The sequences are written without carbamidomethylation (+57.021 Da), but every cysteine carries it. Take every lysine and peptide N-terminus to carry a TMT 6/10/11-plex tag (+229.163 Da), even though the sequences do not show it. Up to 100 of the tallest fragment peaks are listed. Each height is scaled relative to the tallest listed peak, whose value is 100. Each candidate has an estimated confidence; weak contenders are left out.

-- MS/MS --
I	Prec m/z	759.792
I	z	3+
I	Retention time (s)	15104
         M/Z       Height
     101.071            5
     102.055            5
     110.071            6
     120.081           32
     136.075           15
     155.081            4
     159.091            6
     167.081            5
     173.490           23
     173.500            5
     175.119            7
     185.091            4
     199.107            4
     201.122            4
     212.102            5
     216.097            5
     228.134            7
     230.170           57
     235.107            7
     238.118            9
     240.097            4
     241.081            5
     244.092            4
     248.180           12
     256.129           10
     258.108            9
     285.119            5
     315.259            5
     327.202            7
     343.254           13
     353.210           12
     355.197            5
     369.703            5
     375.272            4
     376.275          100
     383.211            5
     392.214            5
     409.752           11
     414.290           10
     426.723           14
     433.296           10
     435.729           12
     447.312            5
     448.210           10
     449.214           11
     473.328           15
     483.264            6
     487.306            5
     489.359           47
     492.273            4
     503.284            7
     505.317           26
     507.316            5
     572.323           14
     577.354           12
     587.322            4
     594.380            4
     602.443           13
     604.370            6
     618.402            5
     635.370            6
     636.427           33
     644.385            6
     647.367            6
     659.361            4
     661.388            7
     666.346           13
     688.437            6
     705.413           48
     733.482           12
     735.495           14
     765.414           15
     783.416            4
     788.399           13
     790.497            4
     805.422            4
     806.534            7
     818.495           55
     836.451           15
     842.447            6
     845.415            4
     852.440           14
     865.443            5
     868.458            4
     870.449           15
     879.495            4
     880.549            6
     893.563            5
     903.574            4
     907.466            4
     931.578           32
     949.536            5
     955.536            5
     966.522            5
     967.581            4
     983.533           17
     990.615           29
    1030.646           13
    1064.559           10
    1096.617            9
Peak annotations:
376.275	y1 +K
489.359	y2 +I
636.427	y3 +F
735.495	y4 +V
806.534	y5 +A
893.563	y6 +S
990.615	y7 +P
343.254	b1 +I
414.290	b2 +A
577.354	b3 +Y
705.413	b4 +Q
818.495	b5 +L
931.578	b6 +L
1030.646	b7 +V
315.259	a1
790.497	a5
167.081	int(PS-H2O)
185.091	int(PS)
228.134	int(VQ)
235.107	int(AY)
238.118	int(PSA-H2O)
240.097	int(QE-H2O)
256.129	int(PSA)
258.108	int(QE)
355.197	int(PSAV)
101.071	imm. Q
102.055	imm. E
120.081	imm. F
136.075	imm. Y
230.170	intact tag
Sequence: IAYQLLVQEPSAVFIK - 99%
Molecular formula: C103[13C]8H179N21[15N]2O27
Share of listed intensity explained: 52%

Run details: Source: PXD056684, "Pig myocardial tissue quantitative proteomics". The specimen is from Sus scrofa domesticus. The sample: strain: Large White; material: myocardial tissue. enzyme=trypsin. Fragment spectra were generated by HCD and measured on Orbitrap Fusion.